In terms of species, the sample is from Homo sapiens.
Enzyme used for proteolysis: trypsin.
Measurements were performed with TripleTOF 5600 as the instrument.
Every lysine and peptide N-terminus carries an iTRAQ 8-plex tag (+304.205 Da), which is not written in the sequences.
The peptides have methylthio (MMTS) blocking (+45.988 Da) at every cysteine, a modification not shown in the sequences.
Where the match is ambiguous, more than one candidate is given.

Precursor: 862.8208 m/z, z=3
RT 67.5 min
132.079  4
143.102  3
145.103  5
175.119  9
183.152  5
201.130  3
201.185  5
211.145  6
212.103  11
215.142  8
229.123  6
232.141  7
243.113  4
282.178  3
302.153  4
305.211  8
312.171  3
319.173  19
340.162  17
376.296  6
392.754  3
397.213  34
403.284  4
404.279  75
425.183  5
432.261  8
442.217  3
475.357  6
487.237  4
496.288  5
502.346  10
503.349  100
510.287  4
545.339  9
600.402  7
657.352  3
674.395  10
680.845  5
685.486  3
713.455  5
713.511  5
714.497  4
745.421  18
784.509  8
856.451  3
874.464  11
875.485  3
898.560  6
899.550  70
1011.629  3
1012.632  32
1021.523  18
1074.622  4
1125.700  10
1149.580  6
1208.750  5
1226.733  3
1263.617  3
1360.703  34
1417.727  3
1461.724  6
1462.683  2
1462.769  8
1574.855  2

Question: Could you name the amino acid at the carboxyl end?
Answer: Arginine (R).

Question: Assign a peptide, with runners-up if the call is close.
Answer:
  VVPLADIITPNQFEAELLSGR [almost certain]

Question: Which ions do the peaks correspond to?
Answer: 175.119 -> y1 | 211.145 -> int(PL) | 212.103 -> int(PN) | 232.141 -> y2 | 282.178 -> int(PLA) | 305.211 -> cleaved tag | 319.173 -> y3 | 340.162 -> int(PNQ) | 404.279 -> b1 | 432.261 -> y4 | 475.357 -> a2 | 503.349 -> b2 | 545.339 -> y5 | 600.402 -> b3 | 657.352 -> y6-NH3 | 674.395 -> y6 | 680.845 -> y12++ | 745.421 -> y7 | 784.509 -> b5 | 856.451 -> y8-H2O | 874.464 -> y8 | 899.550 -> b6 | 1012.632 -> b7 | 1021.523 -> y9 | 1125.700 -> b8 | 1149.580 -> y10 | 1208.750 -> b9-H2O | 1263.617 -> y11 | 1360.703 -> y12 | 1461.724 -> y13

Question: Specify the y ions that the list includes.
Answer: y1, y2, y3, y4, y5, y6, y7, y8, y9, y10, y11, y12 and y13.